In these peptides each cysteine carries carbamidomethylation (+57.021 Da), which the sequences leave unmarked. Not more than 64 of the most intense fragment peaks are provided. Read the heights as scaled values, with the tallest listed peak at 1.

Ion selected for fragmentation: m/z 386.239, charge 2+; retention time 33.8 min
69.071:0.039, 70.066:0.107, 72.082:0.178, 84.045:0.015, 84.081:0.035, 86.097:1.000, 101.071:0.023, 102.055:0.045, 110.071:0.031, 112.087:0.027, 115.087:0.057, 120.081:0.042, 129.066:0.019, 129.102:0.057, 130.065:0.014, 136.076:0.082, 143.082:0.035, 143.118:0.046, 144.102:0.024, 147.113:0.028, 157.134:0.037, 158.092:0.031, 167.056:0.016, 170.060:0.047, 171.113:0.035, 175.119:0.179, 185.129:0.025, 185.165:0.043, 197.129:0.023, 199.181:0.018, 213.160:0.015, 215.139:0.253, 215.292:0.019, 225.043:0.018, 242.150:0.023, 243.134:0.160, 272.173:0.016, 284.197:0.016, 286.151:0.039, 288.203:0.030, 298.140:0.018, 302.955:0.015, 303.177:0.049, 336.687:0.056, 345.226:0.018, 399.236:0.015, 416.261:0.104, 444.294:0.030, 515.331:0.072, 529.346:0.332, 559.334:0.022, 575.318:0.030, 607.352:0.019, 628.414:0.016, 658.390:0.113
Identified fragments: 175.119 = y1 +R, 345.226 = y3 +AV, 416.261 = y4 +A, 529.346 = y5 +L, 243.134 = b2 +EL, 158.092 = y1-NH3, 399.236 = y4-NH3, 102.055 = a1, 215.139 = a2, 115.087 = AA-CO internal, 143.082 = AA internal, 143.118 = AV-CO internal, 157.134 = LA-CO internal, 171.113 = AV internal, 185.129 = LA internal, 242.150 = AAV internal, 72.082 = immonium V, 84.045 = immonium E-H2O, 86.097 = immonium L/I, 112.087 = immonium R-NH3
Best hit: ELLAAVR
Confidence: about even
Close rivals: IELGLAR, less likely; IEAAVLR, less likely

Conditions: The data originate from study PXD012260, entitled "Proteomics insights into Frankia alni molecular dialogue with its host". The sample material stems from Frankia alni ACN14a. Conditions of this sample: strain: ACN14a. Enzyme used for proteolysis: trypsin. Which instrument? Q Exactive.